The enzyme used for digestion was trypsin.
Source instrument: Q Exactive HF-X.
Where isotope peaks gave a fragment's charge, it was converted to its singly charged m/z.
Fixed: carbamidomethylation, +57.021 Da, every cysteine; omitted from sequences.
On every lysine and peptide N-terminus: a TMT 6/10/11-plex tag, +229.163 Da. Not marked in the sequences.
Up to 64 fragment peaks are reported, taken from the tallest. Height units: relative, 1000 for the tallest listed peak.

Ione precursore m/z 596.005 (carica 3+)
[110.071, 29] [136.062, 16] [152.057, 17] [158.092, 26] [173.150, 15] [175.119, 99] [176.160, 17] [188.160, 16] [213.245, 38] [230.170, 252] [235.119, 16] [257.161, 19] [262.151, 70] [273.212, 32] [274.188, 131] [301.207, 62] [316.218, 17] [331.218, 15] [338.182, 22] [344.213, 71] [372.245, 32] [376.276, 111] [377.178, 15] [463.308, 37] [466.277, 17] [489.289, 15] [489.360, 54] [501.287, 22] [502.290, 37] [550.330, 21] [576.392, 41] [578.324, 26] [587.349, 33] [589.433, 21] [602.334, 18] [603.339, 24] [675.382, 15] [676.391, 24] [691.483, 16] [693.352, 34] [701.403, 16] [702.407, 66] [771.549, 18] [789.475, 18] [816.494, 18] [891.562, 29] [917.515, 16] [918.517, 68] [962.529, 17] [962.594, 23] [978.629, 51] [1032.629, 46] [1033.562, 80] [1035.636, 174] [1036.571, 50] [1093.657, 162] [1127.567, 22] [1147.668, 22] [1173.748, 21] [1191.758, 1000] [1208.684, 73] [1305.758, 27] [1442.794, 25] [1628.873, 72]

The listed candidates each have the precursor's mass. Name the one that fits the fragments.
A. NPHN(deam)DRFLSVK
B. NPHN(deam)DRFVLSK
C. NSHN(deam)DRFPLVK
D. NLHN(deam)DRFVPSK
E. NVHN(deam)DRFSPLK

Chosen: B (NPHN(deam)DRFVLSK). Match counts for b and y ions: 8 for A, 10 for B, 3 for C, 6 for D and 4 for E.

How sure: near certain
Fragment ions: 110.071 = imm. H, 230.170 = cleaved tag, 316.218 = a1, 344.213 = b1, 376.276 = y1, 463.308 = y2, 550.330 = a3, 576.392 = y3, 578.324 = b3, 693.352 = b4, 978.629 = y6, 1093.657 = y7, 1208.684 = y8, 1442.794 = y10